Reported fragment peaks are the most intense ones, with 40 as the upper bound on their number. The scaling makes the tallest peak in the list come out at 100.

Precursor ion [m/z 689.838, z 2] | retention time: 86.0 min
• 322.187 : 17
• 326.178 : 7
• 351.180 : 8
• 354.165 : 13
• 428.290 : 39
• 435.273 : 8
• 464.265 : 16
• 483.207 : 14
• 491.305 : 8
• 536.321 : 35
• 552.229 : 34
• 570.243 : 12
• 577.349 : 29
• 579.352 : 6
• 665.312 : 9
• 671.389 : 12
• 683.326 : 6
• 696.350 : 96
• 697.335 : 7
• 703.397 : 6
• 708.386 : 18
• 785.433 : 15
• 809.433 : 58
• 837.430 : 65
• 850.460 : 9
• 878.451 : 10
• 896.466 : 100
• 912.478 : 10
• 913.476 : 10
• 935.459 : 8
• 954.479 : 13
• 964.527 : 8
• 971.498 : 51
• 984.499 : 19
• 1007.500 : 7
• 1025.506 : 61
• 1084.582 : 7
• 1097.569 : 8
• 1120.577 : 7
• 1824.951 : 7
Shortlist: {"(pyro)-QEIESLC(cam)TIFR": "confident, 99%"}
PTMs: cyclisation to pyroglutamate on the N-terminus and carbamidomethylation on C7
Elemental formula: C60H95N15O20S
Bonds covered: 7 of 10
Stretches of unproven order: Q1-I3, F10-R11
Fragment ions:
322.187 → y2 +FR
435.273 → y3 +I
536.321 → y4 +T
696.350 → y5 +C(cam)
809.433 → y6 +L
896.466 → y7 +S
1025.506 → y8 +E
354.165 → b3 +(pyro)-QEI
483.207 → b4 +E
570.243 → b5 +S
683.326 → b6 +L
878.451 → y7-H2O
1007.500 → y8-H2O
1120.577 → y9-H2O
552.229 → b5-H2O
665.312 → b6-H2O

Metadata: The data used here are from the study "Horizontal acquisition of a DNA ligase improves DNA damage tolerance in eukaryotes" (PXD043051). Sample species: Adineta vaga. The sample: material: whole animal soluble protein extract. Protein digestion was performed with trypsin. The mass spectrometer used for acquisition was timsTOF Pro.